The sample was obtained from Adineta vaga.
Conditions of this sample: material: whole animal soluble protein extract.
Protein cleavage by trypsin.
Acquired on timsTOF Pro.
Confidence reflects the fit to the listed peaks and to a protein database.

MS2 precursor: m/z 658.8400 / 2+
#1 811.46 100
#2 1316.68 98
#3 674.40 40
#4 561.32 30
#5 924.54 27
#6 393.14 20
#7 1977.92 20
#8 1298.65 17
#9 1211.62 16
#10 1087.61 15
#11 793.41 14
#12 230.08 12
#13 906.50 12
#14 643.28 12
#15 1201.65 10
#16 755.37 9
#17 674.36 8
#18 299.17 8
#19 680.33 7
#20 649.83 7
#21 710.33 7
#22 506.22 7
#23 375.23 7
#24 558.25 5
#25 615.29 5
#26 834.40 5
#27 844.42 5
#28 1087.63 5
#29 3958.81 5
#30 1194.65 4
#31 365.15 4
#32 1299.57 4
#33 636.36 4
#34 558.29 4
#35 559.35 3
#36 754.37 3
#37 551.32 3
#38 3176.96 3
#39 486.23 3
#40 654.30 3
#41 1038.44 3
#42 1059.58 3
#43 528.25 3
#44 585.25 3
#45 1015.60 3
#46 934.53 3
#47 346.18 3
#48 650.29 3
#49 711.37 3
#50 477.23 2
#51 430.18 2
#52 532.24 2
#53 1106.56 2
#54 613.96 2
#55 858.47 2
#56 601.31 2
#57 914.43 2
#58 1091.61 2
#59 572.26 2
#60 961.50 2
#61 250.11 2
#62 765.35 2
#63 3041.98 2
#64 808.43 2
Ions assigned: 375.23 is y_3, 561.32 is y_4, 674.40 is y_5, 811.46 is y_6, 924.54 is y_7, 1087.61 is y_8, 1201.65 is y_9, 230.08 is b_2, 393.14 is b_3, 506.22 is b_4, 643.28 is b_5, 365.15 is a_3, 615.29 is a_5, 649.83 is prec-H2O²⁺, 1316.68 is prec
Top hit: DNYIHLWSLR
Confidence in the match: 99%
Mods: none
Elemental formula: C61H89N17O16
Calculated monoisotopic mass: 1315.6673 Da
Precursor error: -1.4 ppm
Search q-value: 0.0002